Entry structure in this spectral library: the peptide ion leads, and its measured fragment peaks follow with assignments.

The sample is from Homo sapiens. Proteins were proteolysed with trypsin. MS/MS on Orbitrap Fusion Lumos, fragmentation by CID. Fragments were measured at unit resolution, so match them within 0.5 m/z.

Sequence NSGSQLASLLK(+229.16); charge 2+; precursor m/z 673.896
  242.1|4 (b3-NH3)
  376.2|86 (y1)
  416.9|4
  457.1|7 (b5-NH3)
  489.3|100 (y2)
  490.4|10 (y2 isotope)
  501.5|4 (y7^2+)
  513.4|14
  552.2|4
  557.0|12
  569.3|8 (b6-H2O)
  570.2|14 (b6-NH3)
  576.4|6
  587.3|19 (b6)
  602.4|26 (y3)
  603.4|5 (y3 isotope)
  606.6|4
  616.8|6 (y10^2+)
  623.2|5
  638.9|4
  640.3|12 (b7-H2O)
  641.3|19 (b7-NH3)
  642.1|6 (b7-NH3 isotope)
  647.6|6
  656.0|21
  657.1|12
  658.1|16 (b7)
  661.5|8
  662.4|21
  663.7|7
  664.9|25 (precursor-H2O^2+)
  665.8|8
  689.5|53 (y4)
  690.4|9 (y4 isotope)
  727.4|6 (b8-H2O)
  728.3|11 (b8-NH3)
  745.3|6 (b8)
  760.5|51 (y5)
  761.3|11 (y5 isotope)
  762.4|5
  788.6|4
  809.9|6
  820.4|6
  822.5|5
  823.4|11
  824.4|5
  832.5|5
  834.3|5
  835.6|4
  840.4|23 (b9-H2O)
  841.4|17
  842.6|4
  850.5|5
  858.4|25 (b9)
  859.4|6 (b9 isotope)
  873.6|13 (y6)
  874.5|5 (y6 isotope)
  889.6|7
  953.5|16 (b10-H2O)
  954.5|19 (b10-NH3)
  971.5|37 (b10)
  972.6|8 (b10 isotope)
  992.5|7
  1001.7|6 (y7)
Estimated confidence: 99%

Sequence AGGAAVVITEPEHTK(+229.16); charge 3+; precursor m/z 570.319
  186.1|1
  212.1|1
  229.1|2
  257.1|3 (b4)
  283.1|2
  300.1|2 (a5)
  311.2|1
  328.1|9 (b5)
  376.3|1
  382.2|3
  399.2|6 (a6)
  409.2|1
  420.8|17 (y5^2+)
  427.2|22 (b6)
  428.2|4 (b6 isotope)
  476.2|7
  476.8|3
  485.3|29 (y6^2+ or y11^3+)
  498.3|1
  508.4|1
  526.3|15 (b7)
  527.3|3 (b7 isotope)
  535.9|28 (y7^2+)
  540.5|1
  552.3|2
  564.4|1
  583.2|1
  592.4|51 (y8^2+)
  593.6|1
  632.9|2
  639.3|6 (b8)
  640.3|1 (b8 isotope)
  642.0|100 (y9^2+)
  691.5|43 (y10^2+)
  692.5|2
  722.4|3 (b9-H2O)
  727.0|26 (y11^2+)
  728.0|2
  740.4|8 (b9)
  741.4|2 (b9 isotope)
  762.6|1
  791.1|2
  851.5|2
  869.5|3 (b10)
Estimated confidence: 99%

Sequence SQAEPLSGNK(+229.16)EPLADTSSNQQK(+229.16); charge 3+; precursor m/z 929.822
  287.1|5 (b3)
  376.2|10
  397.2|5
  398.4|6
  504.4|7 (y2)
  596.6|6
  632.5|8 (y3)
  676.7|8
  677.5|6
  685.8|11
  700.3|6
  709.4|30 (y11^2+)
  710.3|5
  719.1|5
  746.5|14 (y4)
  782.8|7
  785.8|20
  791.5|100
  817.8|17
  822.2|11
  826.5|17 (b14^2+)
  827.4|5
  833.5|16 (y5)
  834.6|7 (y5 isotope)
  852.6|6
  858.3|23 (y20^3+)
  875.4|6
  884.1|17 (b15^2+)
  893.1|5
  911.6|5
  912.3|10
  914.3|9
  918.0|19
  920.5|10 (y6)
  953.0|7
  955.6|12
  969.1|7 (b17-H2O^2+)
  991.1|9
  1003.8|6
  1013.3|7
  1021.6|24 (y7)
  1029.6|6
  1038.3|35 (y15^2+)
  1072.8|7 (y16-H2O^2+)
  1078.6|6 (b19^2+)
  1081.7|26 (y16^2+)
  1136.7|25 (y8)
  1137.8|6 (y8 isotope)
  1143.1|11
  1165.8|5
  1177.5|9
  1178.3|26
  1186.7|95 (y18^2+)
  1187.3|83
  1198.1|7
  1206.7|10 (b21^2+)
  1207.7|13 (y9)
  1208.7|6 (y9 isotope)
  1241.7|5 (b10)
  1251.3|8 (y19^2+)
  1287.0|19 (y20^2+)
  1370.8|18 (b11)
  1417.9|21 (y11)
  1418.7|8
Estimated confidence: 99%